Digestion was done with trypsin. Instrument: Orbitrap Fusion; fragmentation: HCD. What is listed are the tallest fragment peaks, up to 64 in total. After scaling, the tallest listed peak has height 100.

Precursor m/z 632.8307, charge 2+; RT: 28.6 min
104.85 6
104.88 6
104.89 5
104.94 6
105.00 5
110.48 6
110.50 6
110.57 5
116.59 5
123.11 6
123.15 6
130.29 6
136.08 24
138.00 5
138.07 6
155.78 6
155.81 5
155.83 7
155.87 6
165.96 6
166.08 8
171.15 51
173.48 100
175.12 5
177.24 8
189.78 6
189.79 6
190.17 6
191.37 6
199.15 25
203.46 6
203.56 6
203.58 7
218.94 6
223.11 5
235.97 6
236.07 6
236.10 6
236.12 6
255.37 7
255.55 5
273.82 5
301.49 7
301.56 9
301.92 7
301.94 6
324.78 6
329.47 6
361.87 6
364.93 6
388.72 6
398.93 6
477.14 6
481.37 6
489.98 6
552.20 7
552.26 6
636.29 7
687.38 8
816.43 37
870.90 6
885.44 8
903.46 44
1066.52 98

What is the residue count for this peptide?
11 residues.

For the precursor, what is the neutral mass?
1263.647 Da, found by subtracting 1.00728 from the m/z and multiplying the difference by 2.

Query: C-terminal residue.
R, that is, arginine.

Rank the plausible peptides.
VVYSEEQIAAR, firm, 99%

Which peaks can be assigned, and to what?
y1 +R: 175.12
y6: 687.38
y7 +E: 816.43
y8 +S: 903.46
y9 +Y: 1066.52
b2 +VV: 199.15
y8-H2O: 885.44
a2: 171.15
immonium Y: 136.08

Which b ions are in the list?
b2.

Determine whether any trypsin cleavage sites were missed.
Count: 0.

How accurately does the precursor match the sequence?
The expected m/z is 632.8302, making the error +0.7 ppm.

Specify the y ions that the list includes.
y1, y6, y7, y8 and y9.